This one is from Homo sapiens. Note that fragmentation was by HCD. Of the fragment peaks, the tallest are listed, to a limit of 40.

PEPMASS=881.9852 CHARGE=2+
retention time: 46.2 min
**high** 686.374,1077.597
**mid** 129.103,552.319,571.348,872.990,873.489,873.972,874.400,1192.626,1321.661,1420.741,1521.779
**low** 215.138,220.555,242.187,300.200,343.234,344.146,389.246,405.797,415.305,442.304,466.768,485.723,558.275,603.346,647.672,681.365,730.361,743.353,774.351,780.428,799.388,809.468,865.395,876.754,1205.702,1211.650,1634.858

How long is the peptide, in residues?
15 amino acid residues.

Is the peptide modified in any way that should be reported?
No, none to report.

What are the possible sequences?
KLTVEDPVTVEYITR
How sure: very high, 99%

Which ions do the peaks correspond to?
1077.597 [y9], 686.374 [b6], 1192.626 [y10], 873.489 [parent-H2O++ isotope], 1321.661 [y11], 872.990 [parent-H2O++], 571.348 [b5], 1521.779 [y13], 1420.741 [y12], 552.319 [y4], 1634.858 [y14], 442.304 [b4], 242.187 [b2], 681.365 [y5], 1211.650 [b11], 343.234 [b3], 780.428 [y6], 389.246 [y3], 344.146 [internal VED], 215.138 [internal LT]

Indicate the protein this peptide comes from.
Proteasome subunit alpha-type 8 (PSMA8, Q8TAA3), residues 103 to 117.

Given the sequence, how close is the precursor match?
Calculated m/z: 881.9829; error: +2.6 ppm.

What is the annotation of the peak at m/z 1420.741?
mz=1420.741; ion=y12; description=the last 12 residues (VEDPVTVEYITR), charge 1+

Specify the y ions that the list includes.
y3, y4, y5, y6, y9, y10, y11, y12, y13 and y14.